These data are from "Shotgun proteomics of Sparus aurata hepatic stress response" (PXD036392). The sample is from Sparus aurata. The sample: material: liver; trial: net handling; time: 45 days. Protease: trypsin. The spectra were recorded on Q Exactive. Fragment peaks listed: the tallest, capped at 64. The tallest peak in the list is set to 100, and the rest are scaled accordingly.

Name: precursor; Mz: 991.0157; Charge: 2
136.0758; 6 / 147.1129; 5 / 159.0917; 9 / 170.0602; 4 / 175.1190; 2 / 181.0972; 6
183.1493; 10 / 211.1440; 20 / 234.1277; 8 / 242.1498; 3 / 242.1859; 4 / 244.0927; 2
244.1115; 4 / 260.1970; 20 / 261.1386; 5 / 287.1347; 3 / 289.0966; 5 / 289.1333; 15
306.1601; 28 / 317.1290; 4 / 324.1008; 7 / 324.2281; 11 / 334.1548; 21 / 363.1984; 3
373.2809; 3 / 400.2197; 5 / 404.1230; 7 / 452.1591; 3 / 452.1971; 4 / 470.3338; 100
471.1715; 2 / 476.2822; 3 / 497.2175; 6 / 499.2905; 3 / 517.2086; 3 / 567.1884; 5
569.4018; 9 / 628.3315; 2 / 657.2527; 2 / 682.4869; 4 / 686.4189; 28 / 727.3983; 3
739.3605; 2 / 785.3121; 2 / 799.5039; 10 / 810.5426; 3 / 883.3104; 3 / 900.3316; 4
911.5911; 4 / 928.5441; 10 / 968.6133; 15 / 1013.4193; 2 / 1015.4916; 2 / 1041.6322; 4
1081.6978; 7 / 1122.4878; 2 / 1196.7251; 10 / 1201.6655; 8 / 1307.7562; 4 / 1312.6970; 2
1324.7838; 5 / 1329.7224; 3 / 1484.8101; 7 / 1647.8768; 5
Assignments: 136.0758 [imm(Y)], 147.1129 [y1], 159.0917 [imm(W)], 183.1493 [PI-CO internal], 211.1440 [PI internal], 242.1498 [QL internal], 242.1859 [y2-H2O], 244.0927 [QD internal], 260.1970 [y2], 287.1347 [GTQ internal], 289.0966 [C[Carbamidomethyl]Q internal], 306.1601 [a2], 324.1008 [YC[Carbamidomethyl] internal], 324.2281 [PII internal], 334.1548 [b2], 373.2809 [y3], 400.2197 [LGTQ internal], 404.1230 [C[Carbamidomethyl]QD internal], 452.1591 [YC[Carbamidomethyl]Q internal], 470.3338 [y4], 471.1715 [FYC[Carbamidomethyl] internal], 497.2175 [b3], 517.2086 [C[Carbamidomethyl]QDL internal], 567.1884 [YC[Carbamidomethyl]QD internal], 569.4018 [y5], 657.2527 [b4], 682.4869 [y6], 785.3121 [b5], 810.5426 [y7], 883.3104 [b6-NH3], 900.3316 [b6], 911.5911 [y8], 968.6133 [y9], 1013.4193 [b7], 1081.6978 [y10], 1196.7251 [y11], 1307.7562 [y12-NH3], 1324.7838 [y12], 1484.8101 [y13], 1647.8768 [y14]
First choice: WFYC[Carbamidomethyl]QDLGTQLVPIIK (confidence 0.99)
Error: -0.5 ppm | Matched intensity: 73% | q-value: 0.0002 | Protein: 3-hydroxyanthranilate 3,4-dioxygenase (HAAO, A0A671V7P0) | Precursor neutral mass: 1980.017 Da | Residues the ladder does not order: W1-F2